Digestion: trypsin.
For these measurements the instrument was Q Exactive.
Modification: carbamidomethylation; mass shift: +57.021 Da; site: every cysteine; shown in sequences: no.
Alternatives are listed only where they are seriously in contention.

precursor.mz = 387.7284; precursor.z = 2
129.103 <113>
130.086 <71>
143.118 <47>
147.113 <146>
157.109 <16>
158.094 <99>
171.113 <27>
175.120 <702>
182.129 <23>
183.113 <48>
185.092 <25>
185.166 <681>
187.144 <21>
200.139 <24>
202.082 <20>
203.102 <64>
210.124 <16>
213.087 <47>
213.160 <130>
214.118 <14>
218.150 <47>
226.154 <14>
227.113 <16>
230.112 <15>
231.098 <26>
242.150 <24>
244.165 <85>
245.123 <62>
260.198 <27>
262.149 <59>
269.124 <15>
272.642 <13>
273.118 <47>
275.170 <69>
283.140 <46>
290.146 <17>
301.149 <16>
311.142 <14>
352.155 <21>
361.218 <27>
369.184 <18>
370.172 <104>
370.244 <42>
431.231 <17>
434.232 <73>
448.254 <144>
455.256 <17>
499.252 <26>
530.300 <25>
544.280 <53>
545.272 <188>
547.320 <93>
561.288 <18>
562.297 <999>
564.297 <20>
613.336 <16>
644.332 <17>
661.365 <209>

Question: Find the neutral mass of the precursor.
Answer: 773.442 Da = 2 × (m/z − 1.00728).

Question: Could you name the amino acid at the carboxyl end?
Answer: Residue: arginine (R).

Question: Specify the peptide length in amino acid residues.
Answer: It contains 7 residues.

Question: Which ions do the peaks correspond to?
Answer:
157.109 y1-H2O
158.094 y1-NH3
175.120 y1
185.166 a2
202.082 internal NS
213.160 b2
214.118 internal VN
245.123 y2-NH3
262.149 y2
272.642 y5-H2O++
283.140 internal VNS-H2O
301.149 internal VNS
361.218 y3
431.231 y4-NH3
448.254 y4
544.280 y5-H2O
545.272 y5-NH3
562.297 y5
644.332 y6-NH3
661.365 y6

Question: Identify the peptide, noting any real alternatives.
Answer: LVNSVSR, secure

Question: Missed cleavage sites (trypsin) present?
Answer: Missed sites: 0.